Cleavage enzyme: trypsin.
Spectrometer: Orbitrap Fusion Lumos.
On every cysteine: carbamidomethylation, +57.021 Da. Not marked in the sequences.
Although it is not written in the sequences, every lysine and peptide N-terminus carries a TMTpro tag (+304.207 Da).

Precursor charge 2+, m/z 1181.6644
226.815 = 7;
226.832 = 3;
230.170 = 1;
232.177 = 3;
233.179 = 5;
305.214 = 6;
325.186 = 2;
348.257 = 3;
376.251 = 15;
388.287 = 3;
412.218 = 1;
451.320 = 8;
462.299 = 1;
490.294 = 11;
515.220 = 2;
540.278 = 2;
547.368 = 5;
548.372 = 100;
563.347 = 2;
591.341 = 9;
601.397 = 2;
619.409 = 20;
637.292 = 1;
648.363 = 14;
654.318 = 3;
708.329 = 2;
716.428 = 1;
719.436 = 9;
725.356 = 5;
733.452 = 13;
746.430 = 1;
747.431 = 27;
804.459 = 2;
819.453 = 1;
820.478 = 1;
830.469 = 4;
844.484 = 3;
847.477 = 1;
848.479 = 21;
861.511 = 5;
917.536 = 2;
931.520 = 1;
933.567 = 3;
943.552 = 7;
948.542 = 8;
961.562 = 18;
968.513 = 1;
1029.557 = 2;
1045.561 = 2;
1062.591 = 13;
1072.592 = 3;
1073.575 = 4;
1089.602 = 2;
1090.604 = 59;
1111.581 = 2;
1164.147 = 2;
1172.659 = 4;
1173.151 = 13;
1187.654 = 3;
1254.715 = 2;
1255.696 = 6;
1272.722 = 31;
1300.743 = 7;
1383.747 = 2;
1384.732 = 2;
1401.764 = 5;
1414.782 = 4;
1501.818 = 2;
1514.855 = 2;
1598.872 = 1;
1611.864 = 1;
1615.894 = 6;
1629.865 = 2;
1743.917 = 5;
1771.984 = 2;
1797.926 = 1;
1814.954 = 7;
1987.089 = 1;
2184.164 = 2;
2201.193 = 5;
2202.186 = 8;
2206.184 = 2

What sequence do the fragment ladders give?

Precursor record: m/z 1181.6644 | charge 2+ | neutral mass 2361.314 Da.

y ions read from the C-terminal end; the starting point is water plus a proton (19.018):
y1 451.320: +432.302 = K(+304.21)
y2 548.372: +97.052 = P
y3 619.409: +71.037 = A
y4 733.452: +114.043 = N
y5 861.511: +128.059 = Q
y6 948.542: +87.031 = S
y7 1062.591: +114.049 = N
y9 1272.722: +210.131 = perhaps L/I + P (order unknown)
y10 1401.764: +129.042 = E
y11 1514.855: +113.091 = L/I
y12 1615.894: +101.039 = T
y ion 1771.984: +156.090 = perhaps R, or G + V (order unknown)
y ion 1987.089: +215.105 = perhaps N + T, or Q + S (order unknown)
Last y -> MH+ (whole peptide): 375.23 = A with the terminal +304.21

The b ions, taken from the N-terminus, build up from a proton (1.007):
b1 376.251: +375.244 = A with the terminal +304.21
b2 490.294: +114.043 = N
b3 591.341: +101.047 = T
b4 648.363: +57.022 = G
b5 747.431: +99.068 = V
b6 848.479: +101.048 = T
b7 961.562: +113.083 = L/I
b8 1090.604: +129.042 = E
b9 1187.654: +97.050 = P
b10 1300.743: +113.089 = L/I
b11 1414.782: +114.039 = N
b12 1501.818: +87.036 = S
b13 1629.865: +128.047 = Q
b14 1743.917: +114.052 = N
b15 1814.954: +71.037 = A
Spacing between the final b ion and MH+ minus water: 529.36 = perhaps K(+304.21) + P (order unknown)

Match = ANTGVTLEPINSQNAPK, mass (calc.) = 2361.315 Da. Telling L from I takes more than these masses.

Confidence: 99%
Matched peaks: 305.214 = intact tag, 325.186 = PIN internal, 348.257 = a1, 376.251 = b1, 412.218 = PINS internal, 451.320 = y1, 462.299 = a2, 490.294 = b2, 540.278 = PINSQ internal, 548.372 = y2, 563.347 = a3, 591.341 = b3, 601.397 = y3-H2O, 619.409 = y3, 648.363 = b4, 654.318 = PINSQN internal, 716.428 = y4-NH3, 719.436 = a5, 733.452 = y4, 747.431 = b5, 820.478 = a6, 830.469 = b6-H2O, 844.484 = y5-NH3, 848.479 = b6, 861.511 = y5, 931.520 = y6-NH3, 933.567 = a7, 943.552 = b7-H2O, 948.542 = y6, 961.562 = b7, 1045.561 = y7-NH3, 1062.591 = y7, 1072.592 = b8-H2O, 1073.575 = b8-NH3, 1090.604 = b8, 1172.659 = precursor-H2O^2, 1173.151 = precursor-NH3^2, 1187.654 = b9, 1254.715 = y9-H2O, 1255.696 = y9-NH3, 1272.722 = y9, 1300.743 = b10, 1383.747 = y10-H2O, 1384.732 = y10-NH3, 1401.764 = y10, 1414.782 = b11, 1501.818 = b12, 1514.855 = y11, 1598.872 = y12-NH3, 1611.864 = b13-H2O, 1615.894 = y12, 1629.865 = b13, 1743.917 = b14, 1771.984 = y14, 1797.926 = b15-NH3, 1814.954 = b15, 1987.089 = y16